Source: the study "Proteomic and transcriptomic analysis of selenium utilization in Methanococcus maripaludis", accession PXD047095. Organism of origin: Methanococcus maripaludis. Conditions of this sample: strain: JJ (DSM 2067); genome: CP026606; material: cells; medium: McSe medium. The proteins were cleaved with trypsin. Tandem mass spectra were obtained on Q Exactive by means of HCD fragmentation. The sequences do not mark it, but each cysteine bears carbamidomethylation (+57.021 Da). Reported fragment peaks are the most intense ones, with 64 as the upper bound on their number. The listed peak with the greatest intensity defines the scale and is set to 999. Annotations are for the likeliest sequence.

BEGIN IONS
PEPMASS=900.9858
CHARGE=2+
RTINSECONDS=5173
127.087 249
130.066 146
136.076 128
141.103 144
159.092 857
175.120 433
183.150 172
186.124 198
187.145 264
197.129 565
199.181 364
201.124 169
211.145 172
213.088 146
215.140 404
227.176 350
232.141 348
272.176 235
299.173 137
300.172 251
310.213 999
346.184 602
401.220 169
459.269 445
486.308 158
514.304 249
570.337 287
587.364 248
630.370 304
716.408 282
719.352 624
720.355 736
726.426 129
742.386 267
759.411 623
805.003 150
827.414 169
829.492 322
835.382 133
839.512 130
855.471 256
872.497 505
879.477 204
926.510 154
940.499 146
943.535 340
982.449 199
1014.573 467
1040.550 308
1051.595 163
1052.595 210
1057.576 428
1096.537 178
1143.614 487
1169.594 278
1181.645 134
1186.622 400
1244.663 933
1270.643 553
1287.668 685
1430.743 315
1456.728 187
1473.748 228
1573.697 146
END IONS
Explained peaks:
* 175.120 = y(1)+ +R
* 232.141 = y(2)+ +G
* 346.184 = y(3)+ +N
* 459.269 = y(4)+ +I
* 630.370 = y(5)+ +K(carb)
* 759.411 = y(6)+ +E
* 872.497 = y(7)+ +I
* 943.535 = y(8)+ +A
* 1057.576 = y(9)+ +N
* 1186.622 = y(10)+ +E
* 1287.668 = y(11)+ +T
* 1473.748 = y(12)+ +W
* 215.140 = b(2)+ +LT
* 514.304 = b(4)+ +LW
* 742.386 = y(6)-NH3+
* 855.471 = y(7)-NH3+
* 926.510 = y(8)-NH3+
* 1040.550 = y(9)-NH3+
* 1169.594 = y(10)-NH3+
* 1270.643 = y(11)-NH3+
* 1456.728 = y(12)-NH3+
* 197.129 = b(2)-H2O+
* 310.213 = b(3)-H2O+
* 187.145 = a(2)+
* 486.308 = a(4)+
* 272.176 = int LW-CO
* 299.173 = int NAI
* 300.172 = int LW
* 401.220 = int TLW
* 159.092 = immonium W
Best candidate: LTLWTENAIEK(carb)INGR (high)
PTMs: carbamylation on K11
Theoretical neutral mass: 1799.9530 Da
Mass error: +2.2 ppm
Matched intensity: 56%
Cleavages seen: 13 of 14
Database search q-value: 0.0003
Organism: Methanococcus maripaludis
Observed mass: 1799.957 Da
Residues the ladder does not order: L1-T2